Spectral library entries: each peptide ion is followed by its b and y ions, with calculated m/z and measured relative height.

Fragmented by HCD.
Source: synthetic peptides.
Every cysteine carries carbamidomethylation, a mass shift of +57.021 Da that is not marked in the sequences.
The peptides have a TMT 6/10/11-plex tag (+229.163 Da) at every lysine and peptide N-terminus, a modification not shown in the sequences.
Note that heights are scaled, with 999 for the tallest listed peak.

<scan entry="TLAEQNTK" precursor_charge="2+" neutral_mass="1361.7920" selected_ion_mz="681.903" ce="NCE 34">
<MZ>331.218 376.276 444.302 477.323 515.339 591.366 644.382 719.425 772.440 848.468 886.483 919.505 987.531 1032.589</MZ>
<I>999 639 969 220 529 529 969 769 220 450 200 909 220 729</I>
<ann>"b1" "y1" "b2" "y2" "b3" "y3" "b4" "y4" "b5" "y5" "b6" "y6" "b7" "y7"</ann>
</scan>

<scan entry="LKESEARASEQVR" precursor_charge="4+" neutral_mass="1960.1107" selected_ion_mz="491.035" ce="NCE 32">
<MZ>175.119 274.187 343.254 350.760 402.246 415.281 424.927 458.752 477.617 520.631 523.318 531.289 540.295 558.837 563.318 566.789 596.340 618.321 631.310 689.358 780.443 844.473 845.459</MZ>
<I>160 20 10 20 70 90 100 999 20 140 879 50 50 60 300 90 180 100 40 130 20 60 20</I>
<ann>"y1" "y2" "b1" "b2(2+)" "y3" "b3(2+)" "b7(3+)" "y8(2+)" "b9(3+)" "b10(3+)" "b5(2+)" "y4" "y12(3+)" "b6(2+)" "b11(3+)" "y10(2+)" "b12(3+)" "y5" "y11(2+)" "y6" "b10(2+)" "b11(2+)" "y7"</ann>
</scan>

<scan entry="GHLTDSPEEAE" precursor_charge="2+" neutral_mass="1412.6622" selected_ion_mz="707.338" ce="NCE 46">
<MZ>148.060 219.098 287.192 377.208 420.724 424.251 469.251 537.335 638.382 753.409 840.441</MZ>
<I>220 80 220 220 100 999 20 290 100 400 90</I>
<ann>"y1" "y2" "b1" "b5(2+)" "b6(2+)" "b2" "b7(2+)" "b3" "b4" "b5" "b6"</ann>
</scan>

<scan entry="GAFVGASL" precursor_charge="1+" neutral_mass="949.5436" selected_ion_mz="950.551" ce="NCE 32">
<MZ>219.134 287.192 358.229 446.261 505.297 604.366 661.387 732.424 819.456</MZ>
<I>20 110 450 10 999 639 450 370 180</I>
<ann>"y2" "b1" "b2" "y5" "b3" "b4" "b5" "b6" "b7"</ann>
</scan>

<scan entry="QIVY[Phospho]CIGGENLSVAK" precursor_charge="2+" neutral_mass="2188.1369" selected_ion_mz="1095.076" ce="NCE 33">
<MZ>358.229 376.276 447.313 471.313 546.381 570.381 633.413 813.411 860.540 973.442 989.583 1103.626 1143.547 1216.710 1329.611 1376.740 1619.770</MZ>
<I>999 889 809 739 320 649 360 360 220 230 90 440 160 150 100 200 110</I>
<ann>"b1" "y1" "y2" "b2" "y3" "b3" "y4" "b4" "y6" "b5" "y7" "y9" "b7" "y10" "b9" "y11" "y12"</ann>
</scan>

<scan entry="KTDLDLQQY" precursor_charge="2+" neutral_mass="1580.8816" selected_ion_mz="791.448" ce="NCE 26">
<MZ>182.081 310.140 438.198 458.797 516.310 551.282 572.853 587.428 636.882 700.911 779.393 803.503 916.587 1031.614 1144.698 1272.756</MZ>
<I>30 140 30 30 739 20 260 50 839 999 40 160 50 300 260 360</I>
<ann>"y1" "y2" "y3" "b4(2+)" "b5(2+)" "y4" "b6(2+)" "b1" "b7(2+)" "b8(2+)" "y6" "b3" "b4" "b5" "b6" "b7"</ann>
</scan>

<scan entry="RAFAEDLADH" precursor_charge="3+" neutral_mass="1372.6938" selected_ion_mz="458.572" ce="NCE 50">
<MZ>156.077 193.639 229.158 271.104 302.692 338.211 342.141 386.271 402.732 457.308 460.245 604.377 675.414 804.457 919.484</MZ>
<I>999 140 40 140 40 70 40 60 210 20 549 40 40 70 110</I>
<ann>"y1" "b1(2+)" "b2(2+)" "y2" "b3(2+)" "b4(2+)" "y3" "b1" "b5(2+)" "b2" "b6(2+)" "b3" "b4" "b5" "b6"</ann>
</scan>

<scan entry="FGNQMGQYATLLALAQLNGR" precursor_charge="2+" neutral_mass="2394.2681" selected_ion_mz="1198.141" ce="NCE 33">
<MZ>175.119 232.140 346.183 377.239 434.260 459.267 548.303 587.326 658.363 676.362 771.447 807.402 842.484 864.424 955.568 992.482 1068.652 1155.545 1169.700 1226.583 1240.737 1327.630 1403.801 1440.714 1553.798 1588.881 1624.835 1719.921</MZ>
<I>390 220 380 629 280 340 579 300 779 999 579 929 919 350 589 869 350 559 529 310 529 310 360 280 220 340 140 280</I>
<ann>"y1" "y2" "y3" "b1" "b2" "y4" "b3" "y5" "y6" "b4" "y7" "b5" "y8" "b6" "y9" "b7" "y10" "b8" "y11" "b9" "y12" "b10" "y13" "b11" "b12" "y15" "b13" "y16"</ann>
</scan>

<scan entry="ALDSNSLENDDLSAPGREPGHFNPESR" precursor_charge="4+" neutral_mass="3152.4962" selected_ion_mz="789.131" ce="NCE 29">
<MZ>175.119 262.151 301.207 414.291 443.712 488.246 493.908 517.587 520.749 529.318 546.597 584.292 585.270 602.289 616.350 691.832 698.991 730.393 740.358 742.005 749.358 775.877 817.425 819.393 875.935 889.426 930.509 933.448 943.438 990.962 992.992 1040.491 1047.983 1057.514 1059.552 1112.504 1134.551 1169.046 1169.533 1173.595 1212.562 1288.622 1403.649</MZ>
<I>110 290 70 120 20 150 40 20 40 370 10 20 40 100 240 20 10 490 669 20 160 390 849 999 549 30 360 420 30 270 30 270 440 30 260 310 30 40 110 20 20 30 110</I>
<ann>"y1" "y2" "b1" "b2" "y7(2+)" "y4" "y13(3+)" "y14(3+)" "y9(2+)" "b3" "y15(3+)" "y16(3+)" "y10(2+)" "y5" "b4" "y12(2+)" "y19(3+)" "b5" "y13(2+)" "y20(3+)" "y6" "y14(2+)" "b6" "y15(2+)" "y16(2+)" "b23(3+)" "b7" "y17(2+)" "y8" "y18(2+)" "b17(2+)" "y9" "y19(2+)" "b18(2+)" "b8" "y20(2+)" "b20(2+)" "y21(2+)" "y10" "b9" "y22(2+)" "b10" "b11"</ann>
</scan>

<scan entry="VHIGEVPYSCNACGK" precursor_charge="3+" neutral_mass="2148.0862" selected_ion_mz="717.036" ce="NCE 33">
<MZ>233.652 290.194 297.168 318.705 329.239 332.686 376.276 383.226 389.708 432.761 433.297 466.298 469.723 481.287 513.239 562.819 579.382 593.328 594.771 606.335 636.403 643.297 664.365 686.350 743.372 765.446 778.408 778.890 864.514 938.439 1025.471 1124.630 1188.534 1285.587</MZ>
<I>20 50 90 170 100 20 150 999 10 659 589 330 30 170 20 60 160 599 10 30 50 160 250 10 50 390 150 40 430 80 110 30 30 60</I>
<ann>"b2(2+)" "b3(2+)" "y3(2+)" "b4(2+)" "b1" "y4(2+)" "y1" "b5(2+)" "y5(2+)" "b6(2+)" "y2" "b2" "y6(2+)" "b7(2+)" "y7(2+)" "b8(2+)" "b3" "y3" "y8(2+)" "b9(2+)" "b4" "y9(2+)" "y4" "b10(2+)" "b11(2+)" "b5" "y5" "b12(2+)" "b6" "y6" "y7" "b8" "y8" "y9"</ann>
</scan>

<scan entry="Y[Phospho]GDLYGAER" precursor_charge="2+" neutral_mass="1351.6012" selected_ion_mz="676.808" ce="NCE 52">
<MZ>175.119 304.162 375.199 432.220 473.200 530.221 595.283 645.248 708.367 758.332 880.416 921.396 978.417</MZ>
<I>829 80 50 120 150 60 50 999 120 130 10 30 20</I>
<ann>"y1" "y2" "y3" "y4" "b1" "b2" "y5" "b3" "y6" "b4" "y8" "b5" "b6"</ann>
</scan>

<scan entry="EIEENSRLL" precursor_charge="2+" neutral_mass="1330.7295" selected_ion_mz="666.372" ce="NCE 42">
<MZ>132.102 245.186 359.213 401.287 472.297 488.319 544.283 600.825 601.339 602.362 730.382 731.405 844.425 860.447 931.457 973.531</MZ>
<I>90 160 999 90 519 140 360 50 689 390 549 320 260 200 170 250</I>
<ann>"y1" "y2" "b1" "y3" "b2" "y4" "b7(2+)" "b8(2+)" "b3" "y5" "b4" "y6" "b5" "y7" "b6" "y8"</ann>
</scan>

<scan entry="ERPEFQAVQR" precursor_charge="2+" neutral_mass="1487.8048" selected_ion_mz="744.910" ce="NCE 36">
<MZ>175.119 303.178 359.213 402.246 444.742 473.283 508.772 515.314 544.290 565.807 593.825 601.342 612.367 657.854 741.409 748.410 877.453 888.478 974.505 1016.536 1087.573 1130.607 1186.642 1314.700</MZ>
<I>939 120 190 50 50 509 220 380 430 400 340 40 20 450 240 390 30 60 999 110 240 40 250 519</I>
<ann>"y1" "y2" "b1" "y3" "b5(2+)" "y4" "b6(2+)" "b2" "b7(2+)" "y9(2+)" "b8(2+)" "y5" "b3" "b9(2+)" "b4" "y6" "y7" "b5" "y8" "b6" "b7" "y9" "b8" "b9"</ann>
</scan>